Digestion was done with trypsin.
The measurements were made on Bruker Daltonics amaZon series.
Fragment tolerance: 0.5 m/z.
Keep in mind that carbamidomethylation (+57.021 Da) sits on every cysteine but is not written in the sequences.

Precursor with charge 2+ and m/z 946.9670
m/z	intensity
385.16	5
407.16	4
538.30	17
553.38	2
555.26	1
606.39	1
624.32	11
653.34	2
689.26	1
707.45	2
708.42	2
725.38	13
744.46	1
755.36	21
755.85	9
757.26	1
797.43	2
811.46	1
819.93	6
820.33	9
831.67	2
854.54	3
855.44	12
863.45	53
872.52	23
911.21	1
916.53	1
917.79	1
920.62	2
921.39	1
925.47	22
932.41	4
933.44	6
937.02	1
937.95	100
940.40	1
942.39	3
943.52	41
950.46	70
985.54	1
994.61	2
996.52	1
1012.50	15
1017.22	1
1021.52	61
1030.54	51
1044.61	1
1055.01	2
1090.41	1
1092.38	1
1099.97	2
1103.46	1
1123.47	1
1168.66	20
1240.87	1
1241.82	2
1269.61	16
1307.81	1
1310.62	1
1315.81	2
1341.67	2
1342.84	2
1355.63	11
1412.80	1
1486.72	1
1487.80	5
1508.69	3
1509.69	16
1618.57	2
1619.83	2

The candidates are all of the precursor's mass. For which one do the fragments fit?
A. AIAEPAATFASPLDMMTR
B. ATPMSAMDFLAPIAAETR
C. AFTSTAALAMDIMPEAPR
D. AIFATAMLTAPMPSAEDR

AIAEPAATFASPLDMMTR, option A.

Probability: 0.99
Marked peaks:
407.16,y3+
538.30,y4+
653.34,y5+
863.45,y7+
950.46,y8+
1021.52,y9+
1168.66,y10+
1269.61,y11+
1508.69,y14+
755.36,y14++
385.16,b4+
624.32,b7+
725.38,b8+
872.52,b9+
943.52,b10+
1030.54,b11+
1355.63,b14+
1486.72,b15+
932.41,y8-H2O+
933.44,y8-NH3+
854.54,b9-H2O+
925.47,b10-H2O+
1012.50,b11-H2O+
937.95,parent-H2O++